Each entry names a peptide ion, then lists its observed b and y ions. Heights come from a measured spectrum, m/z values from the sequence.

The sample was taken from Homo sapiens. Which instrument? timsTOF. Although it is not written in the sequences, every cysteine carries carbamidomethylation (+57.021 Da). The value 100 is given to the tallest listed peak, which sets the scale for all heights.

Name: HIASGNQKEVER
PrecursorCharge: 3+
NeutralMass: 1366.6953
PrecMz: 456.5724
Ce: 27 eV
peak_mz: [660.367, 708.342, 251.150, 394.717, 788.426, 597.299, 580.284, 330.687]
abundance: [100, 98, 92, 88, 70, 61, 60, 58]
assignment: ["y5", "b7", "b2", "y6++", "y6", "b11++", "b6", "y5++"]

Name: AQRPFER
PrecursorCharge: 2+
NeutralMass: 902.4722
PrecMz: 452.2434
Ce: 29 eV
peak_mz: [548.283, 729.368, 600.325, 704.384, 356.204, 453.257, 451.230]
abundance: [100, 80, 61, 61, 44, 44, 30]
assignment: ["y4", "b6", "b5", "y5", "b3", "b4", "y3"]

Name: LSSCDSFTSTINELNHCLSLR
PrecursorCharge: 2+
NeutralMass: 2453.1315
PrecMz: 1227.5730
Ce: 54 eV
peak_mz: [648.350, 797.313, 899.452, 1255.621, 785.409]
abundance: [100, 74, 58, 41, 36]
assignment: ["y5", "b7", "y7", "y10", "y6"]

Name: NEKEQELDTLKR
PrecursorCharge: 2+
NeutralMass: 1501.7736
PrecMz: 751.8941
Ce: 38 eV
peak_mz: [1002.558, 874.499, 745.457, 517.346, 1131.600, 303.214, 871.416, 632.373, 758.332, 1200.574, 1087.490, 986.443]
abundance: [100, 68, 58, 56, 52, 40, 37, 35, 34, 34, 29, 22]
assignment: ["y8", "y7", "y6", "y4", "y9", "y2", "b7", "y5", "b6", "b10", "b9", "b8"]

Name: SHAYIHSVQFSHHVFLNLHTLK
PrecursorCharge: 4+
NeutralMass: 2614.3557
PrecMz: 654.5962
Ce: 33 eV
peak_mz: [611.359, 225.098, 448.225, 355.174, 629.304, 910.502, 572.283, 709.342, 361.245, 697.834, 895.442, 512.254, 398.690, 954.018, 1002.995, 498.303, 459.199, 766.363, 1022.547, 611.388, 796.938, 1084.651, 985.583, 725.430, 1178.590, 838.515]
abundance: [100, 99, 82, 75, 72, 70, 70, 69, 68, 61, 60, 57, 51, 51, 50, 48, 46, 43, 41, 33, 26, 21, 19, 17, 14, 6]
assignment: ["y10++", "b2", "b8++", "b6++", "b11++", "y15++", "b5", "b6", "y3", "b12++", "b8", "b9++", "b7++", "y16++", "b17++", "y4", "b4", "b13++", "y17++", "y5", "y13++", "y9", "y8", "y6", "b20++", "y7"]

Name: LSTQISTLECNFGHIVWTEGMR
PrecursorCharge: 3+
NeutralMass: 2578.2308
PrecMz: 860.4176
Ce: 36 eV
peak_mz: [1018.969, 803.866, 868.388, 975.453, 1233.581, 666.830, 924.930, 430.230, 302.171, 630.346, 492.223, 593.271, 543.314, 1075.511, 1139.541, 1185.583, 991.503, 878.419, 779.350, 851.417]
abundance: [100, 80, 54, 49, 46, 34, 34, 32, 28, 28, 28, 27, 26, 26, 25, 23, 19, 15, 13, 8]
assignment: ["y17++", "y13++", "y14++", "y16++", "y21++", "y11++", "y15++", "b4", "b3", "b6", "y4", "y5", "b5", "y18++", "y19++", "y10", "y8", "y7", "y6", "b15++"]

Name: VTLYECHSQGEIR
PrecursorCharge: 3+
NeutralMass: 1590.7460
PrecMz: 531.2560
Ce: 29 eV
peak_mz: [639.780, 689.358, 826.417, 746.846, 602.326, 474.267, 1115.490, 413.712, 558.249, 493.727, 696.322, 1278.553, 986.447, 709.324, 417.246]
abundance: [100, 68, 47, 37, 37, 34, 33, 30, 29, 27, 25, 21, 19, 16, 11]
assignment: ["y10++", "y6", "y7", "y12++", "y5", "y4", "y9", "y7++", "y9++", "y8++", "y11++", "y10", "y8", "b12++", "y3"]

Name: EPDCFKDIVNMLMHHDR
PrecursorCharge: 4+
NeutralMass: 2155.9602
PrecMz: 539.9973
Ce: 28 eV
peak_mz: [427.205, 470.218, 527.240, 576.774, 564.264, 695.304, 690.829, 1053.472, 808.388]
abundance: [100, 99, 81, 71, 58, 52, 49, 47, 29]
assignment: ["y3", "y7++", "y8++", "y9++", "y4", "y5", "y11++", "y8", "y6"]

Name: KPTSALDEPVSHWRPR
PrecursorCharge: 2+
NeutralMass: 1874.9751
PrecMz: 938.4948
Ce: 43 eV
peak_mz: [598.356, 842.425, 713.383, 1278.634, 939.478, 428.273, 1163.607]
abundance: [100, 52, 52, 28, 26, 25, 6]
assignment: ["b6", "b8", "b7", "y10", "b9", "y3", "y9"]

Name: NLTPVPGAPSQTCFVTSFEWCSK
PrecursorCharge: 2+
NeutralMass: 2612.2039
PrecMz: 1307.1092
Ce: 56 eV
peak_mz: [580.255, 1143.514, 1044.446, 525.303, 750.414]
abundance: [100, 85, 56, 38, 9]
assignment: ["y4", "y9", "y8", "b5", "b8"]

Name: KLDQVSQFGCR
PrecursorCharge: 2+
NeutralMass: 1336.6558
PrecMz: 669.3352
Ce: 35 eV
peak_mz: [754.330, 1096.484, 392.171, 357.213, 485.272, 667.298, 981.457, 853.398, 584.340, 671.372, 1209.568, 799.431, 539.240]
abundance: [100, 97, 74, 62, 58, 55, 54, 50, 44, 40, 39, 35, 6]
assignment: ["y6", "y9", "y3", "b3", "b4", "y5", "y8", "y7", "b5", "b6", "y10", "b7", "y4"]

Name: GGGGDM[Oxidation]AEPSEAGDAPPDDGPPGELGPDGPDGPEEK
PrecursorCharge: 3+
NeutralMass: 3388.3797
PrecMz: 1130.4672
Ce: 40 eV
peak_mz: [1129.490, 691.235, 1040.453, 771.352, 559.272, 1036.458, 795.868, 1350.083, 1004.363, 1318.485, 1247.448, 1075.400, 828.373, 1415.538]
abundance: [100, 89, 83, 77, 73, 73, 69, 63, 60, 55, 53, 38, 22, 12]
assignment: ["y23++", "b8", "y10", "y7", "y5", "y21++", "y16++", "y28++", "b11", "b15", "b14", "b12", "y8", "b16"]